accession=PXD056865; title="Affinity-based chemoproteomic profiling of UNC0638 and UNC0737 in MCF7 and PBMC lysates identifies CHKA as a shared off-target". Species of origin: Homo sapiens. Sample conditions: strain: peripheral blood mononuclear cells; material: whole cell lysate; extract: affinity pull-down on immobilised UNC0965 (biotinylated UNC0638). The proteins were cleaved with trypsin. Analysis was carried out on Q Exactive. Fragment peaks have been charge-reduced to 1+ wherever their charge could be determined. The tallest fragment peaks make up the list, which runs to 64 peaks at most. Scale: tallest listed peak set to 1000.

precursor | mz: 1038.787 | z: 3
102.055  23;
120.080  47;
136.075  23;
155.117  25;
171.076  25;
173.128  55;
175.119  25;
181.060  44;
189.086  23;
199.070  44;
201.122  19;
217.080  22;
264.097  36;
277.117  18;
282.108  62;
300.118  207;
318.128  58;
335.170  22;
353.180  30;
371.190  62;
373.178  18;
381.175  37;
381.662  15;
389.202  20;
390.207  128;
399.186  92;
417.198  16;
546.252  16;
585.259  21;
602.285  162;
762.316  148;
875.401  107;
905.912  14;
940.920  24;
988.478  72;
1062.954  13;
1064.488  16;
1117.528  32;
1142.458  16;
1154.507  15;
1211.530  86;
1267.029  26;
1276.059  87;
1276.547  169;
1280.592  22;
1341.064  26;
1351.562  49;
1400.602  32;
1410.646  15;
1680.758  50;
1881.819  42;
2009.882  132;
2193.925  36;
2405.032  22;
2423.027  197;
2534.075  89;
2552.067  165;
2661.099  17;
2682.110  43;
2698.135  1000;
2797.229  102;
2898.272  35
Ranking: {"ESTVFED[-18.0106]LSDEAERDEYELLC[+57.0215]PDNTR": 0.60, "ESTVFEDLS[-18.0106]DEAERDEYELLC[+57.0215]PDNTR": 0.25}
Protein match: Lactotransferrin (LTF, P02788)
Location: 230-255
Neutral mass: 3113.339 Da
Peak labels under the best match:
| m/z | ion |
|---|---|
| 102.055 | a1 |
| 120.080 | imm(F) |
| 136.075 | imm(Y) |
| 173.128 | int TV-CO |
| 175.119 | y1 |
| 189.086 | a2 |
| 199.070 | b2-H2O |
| 201.122 | int TV |
| 217.080 | b2 |
| 277.117 | int FE |
| 300.118 | b3-H2O |
| 318.128 | b3 |
| 373.178 | y3-NH3 |
| 381.662 | y6++ |
| 389.202 | a4 |
| 390.207 | y3 |
| 399.186 | b4-H2O |
| 417.198 | b4 |
| 546.252 | b5-H2O |
| 585.259 | y5-NH3 |
| 602.285 | y5 |
| 762.316 | y6 |
| 875.401 | y7 |
| 940.920 | y15++ |
| 988.478 | y8 |
| 1062.954 | y17++ |
| 1117.528 | y9 |
| 1154.507 | y19-NH3++ |
| 1211.530 | y20++ |
| 1267.029 | y21-H2O++ |
| 1276.059 | y21++ |
| 1280.592 | y10 |
| 1341.064 | y22-NH3++ |
| 1680.758 | y13 |
| 2009.882 | y16 |
| 2193.925 | y18-H2O |
| 2405.032 | y20-NH3 |
| 2534.075 | y21-NH3 |
| 2698.135 | y22 |
| 2797.229 | y23 |
| 2898.272 | y24 |